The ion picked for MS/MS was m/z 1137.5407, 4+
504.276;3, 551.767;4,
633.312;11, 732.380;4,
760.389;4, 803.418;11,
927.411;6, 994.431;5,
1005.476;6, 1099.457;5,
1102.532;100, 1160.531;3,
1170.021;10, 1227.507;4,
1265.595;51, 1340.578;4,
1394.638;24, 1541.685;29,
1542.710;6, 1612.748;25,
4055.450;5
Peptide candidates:
  IYEDSDSALQLQDFYHEVANPLLSSVAFEYPSDAVEEVTR (strong)
Formula: C203H300N48O71
Error: -0.1 ppm
Matched intensity: 88%
Precursor neutral mass: 4546.134 Da
Residues the ladder does not order: I1-L9, Q10-N20, P21-V26, S32-D33, E37-R40
Identified fragments: 504.276 is y4; 633.312 is y5; 732.380 is y6; 803.418 is y7; 1005.476 is y9; 1102.532 is y10; 551.767 is y10^2; 1265.595 is y11; 1394.638 is y12; 1541.685 is y13; 1612.748 is y14; 994.431 is b9; 1170.021 is b20^2

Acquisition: Enzyme: trypsin. Instrument of acquisition: Q Exactive Plus.